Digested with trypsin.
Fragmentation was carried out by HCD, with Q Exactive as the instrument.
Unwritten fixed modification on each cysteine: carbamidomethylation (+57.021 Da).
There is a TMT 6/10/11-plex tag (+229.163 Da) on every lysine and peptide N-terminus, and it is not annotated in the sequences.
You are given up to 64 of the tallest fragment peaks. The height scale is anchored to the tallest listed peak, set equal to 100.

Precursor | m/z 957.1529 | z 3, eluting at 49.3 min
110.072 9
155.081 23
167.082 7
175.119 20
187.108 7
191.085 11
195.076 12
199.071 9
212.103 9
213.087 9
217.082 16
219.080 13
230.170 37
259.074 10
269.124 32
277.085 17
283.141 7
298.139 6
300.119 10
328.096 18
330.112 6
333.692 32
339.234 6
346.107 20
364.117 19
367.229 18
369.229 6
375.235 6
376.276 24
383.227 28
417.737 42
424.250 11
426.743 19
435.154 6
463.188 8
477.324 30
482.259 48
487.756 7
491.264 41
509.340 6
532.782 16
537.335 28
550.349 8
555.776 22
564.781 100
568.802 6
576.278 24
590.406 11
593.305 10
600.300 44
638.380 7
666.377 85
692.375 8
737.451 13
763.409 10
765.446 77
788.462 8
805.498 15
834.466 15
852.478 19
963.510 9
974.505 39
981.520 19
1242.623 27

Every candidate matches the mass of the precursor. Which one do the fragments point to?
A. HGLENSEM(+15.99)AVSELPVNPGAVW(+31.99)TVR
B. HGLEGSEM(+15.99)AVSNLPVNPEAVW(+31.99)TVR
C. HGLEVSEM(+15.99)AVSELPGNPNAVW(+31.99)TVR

Choice C, HGLEVSEM(+15.99)AVSELPGNPNAVW(+31.99)TVR. The b and y ion matches total 10 for A, 10 for B and 21 for C.

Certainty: probable
Matched peaks: 564.781 = b8^2+ | 666.377 = b4 | 765.446 = b5 | 482.259 = b7-H2O^2+ | 600.300 = b9^2+ | 417.737 = b6-H2O^2+ | 491.264 = b7^2+ | 974.505 = y8 | 230.170 = whole tag | 333.692 = b4^2+ | 269.124 = internal PGN | 383.227 = b5^2+ | 537.335 = b3 | 1242.623 = y11 | 576.278 = y4-NH3 | 155.081 = internal PG | 555.776 = b8-H2O^2+ | 175.119 = y1 | 346.107 = internal SEM(+15.99)-H2O | 426.743 = b6^2+ | 364.117 = internal SEM(+15.99) | 852.478 = b6 | 981.520 = b7 | 367.229 = b1 | 277.085 = internal EM(+15.99) | 217.082 = internal SE | 834.466 = b6-H2O | 737.451 = a5 | 219.080 = internal M(+15.99)A | 424.250 = b2 | 191.085 = internal M(+15.99)A-CO | 593.305 = y4 | 763.409 = y6 | 259.074 = internal EM(+15.99)-H2O | 963.510 = b7-H2O | 110.072 = H immonium | 199.071 = internal SE-H2O | 212.103 = internal NP | 692.375 = y5 | 463.188 = internal VSEM(+15.99) | 283.141 = internal PNA | 187.108 = internal VS | 638.380 = a4 | 487.756 = y8^2+ | 435.154 = internal SEM(+15.99)A | 509.340 = a3 | 339.234 = a1 | 375.235 = y3